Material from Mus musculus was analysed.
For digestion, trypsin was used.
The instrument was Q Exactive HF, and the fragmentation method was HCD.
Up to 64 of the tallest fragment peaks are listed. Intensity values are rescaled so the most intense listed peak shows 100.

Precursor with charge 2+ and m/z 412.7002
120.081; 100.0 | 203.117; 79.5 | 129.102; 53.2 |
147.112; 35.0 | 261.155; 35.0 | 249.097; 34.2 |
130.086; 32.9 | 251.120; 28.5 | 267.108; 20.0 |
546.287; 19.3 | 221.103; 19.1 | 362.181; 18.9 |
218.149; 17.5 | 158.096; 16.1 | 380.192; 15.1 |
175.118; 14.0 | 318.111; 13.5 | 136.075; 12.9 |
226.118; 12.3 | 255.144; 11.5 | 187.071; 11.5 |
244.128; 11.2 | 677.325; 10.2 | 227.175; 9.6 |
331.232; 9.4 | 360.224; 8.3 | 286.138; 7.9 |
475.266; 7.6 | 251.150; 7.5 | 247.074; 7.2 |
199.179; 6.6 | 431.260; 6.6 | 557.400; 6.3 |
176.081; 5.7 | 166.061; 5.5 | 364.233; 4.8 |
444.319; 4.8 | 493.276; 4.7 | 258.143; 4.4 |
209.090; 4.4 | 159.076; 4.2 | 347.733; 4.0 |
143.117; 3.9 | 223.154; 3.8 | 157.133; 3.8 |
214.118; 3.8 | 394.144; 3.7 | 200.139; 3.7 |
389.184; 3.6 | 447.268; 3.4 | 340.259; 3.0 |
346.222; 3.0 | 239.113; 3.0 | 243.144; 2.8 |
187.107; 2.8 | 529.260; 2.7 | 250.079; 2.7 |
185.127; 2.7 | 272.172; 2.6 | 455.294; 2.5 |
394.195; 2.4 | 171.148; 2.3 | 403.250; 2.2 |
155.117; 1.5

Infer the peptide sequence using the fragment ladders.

Since the precursor at m/z 412.7002 has charge 2+, its neutral mass is 823.386 Da.

y-ion ladder, read starting at the C-terminus, from H2O plus a proton (19.018):
y1 147.112: +128.094 = K
y2 261.155: +114.043 = N
y3 360.224: +99.069 = V
y4 431.260: +71.036 = A
y5 546.287: +115.027 = D
y6 677.325: +131.038 = M
Delta (MH+ - last y): 147.07 = F

The spectrum is assigned to FMDAVNK, calculated mass 823.390 Da.

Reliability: very strong
Identified fragments: 120.081 F immonium; 129.102 y1-H2O; 130.086 y1-NH3; 147.112 y1; 243.144 y2-H2O; 244.128 y2-NH3; 251.120 a2; 261.155 y2; 286.138 DAV internal; 318.111 MDA internal; 360.224 y3; 394.144 b3; 431.260 y4; 529.260 y5-NH3; 546.287 y5; 677.325 y6